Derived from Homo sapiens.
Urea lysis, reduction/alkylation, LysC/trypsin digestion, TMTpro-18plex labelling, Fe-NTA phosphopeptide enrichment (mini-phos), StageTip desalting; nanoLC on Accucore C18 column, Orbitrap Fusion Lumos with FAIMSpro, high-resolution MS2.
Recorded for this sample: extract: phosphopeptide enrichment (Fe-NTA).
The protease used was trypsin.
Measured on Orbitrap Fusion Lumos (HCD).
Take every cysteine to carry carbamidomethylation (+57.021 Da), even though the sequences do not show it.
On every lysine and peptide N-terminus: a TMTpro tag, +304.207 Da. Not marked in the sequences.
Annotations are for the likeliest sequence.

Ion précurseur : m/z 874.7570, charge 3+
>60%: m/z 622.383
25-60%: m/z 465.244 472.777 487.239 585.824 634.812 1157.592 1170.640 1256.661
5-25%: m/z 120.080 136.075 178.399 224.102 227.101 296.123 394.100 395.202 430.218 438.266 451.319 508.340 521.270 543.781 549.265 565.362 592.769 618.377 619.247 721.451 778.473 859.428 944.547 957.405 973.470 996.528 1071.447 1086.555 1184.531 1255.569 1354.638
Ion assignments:
y1 +K	451.319
y2 +G	508.340
y3 +G	565.362
y4 +G	622.383
y5 +V	721.451
y6 +G	778.473
y7++ +P	438.266
y10++ +PES(ph)	634.812
b1 +C	465.244
b5	957.405
b6 +N	1071.447
b7 +L	1184.531
b8 +A	1255.569
b9 +V	1354.638
y8-H3PO4	944.547
y8-H3PO4++	472.777
y10-H3PO4	1170.640
y10-H3PO4++	585.824
b5-H3PO4	859.428
b6-H3PO4	973.470
b7-H3PO4	1086.555
b8-H3PO4	1157.592
b9-H3PO4	1256.661
internal PE	227.101
internal PES(ph)	394.100
Best hit: CPS(ph)LDNLAVPES(ph)PGVGGGK, very strong
Chemical formula: C94[13C]14H180N24[15N]4O40P2S
Mass error: +1.3 ppm
Matched intensity: 71%
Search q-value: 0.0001
From protein: Histone-lysine N-methyltransferase 2D (KMT2D, O14686)
Taxon: Homo sapiens
Observed mass: 2621.249 Da
Residues whose order the peaks leave open: P2-D5, P10-S12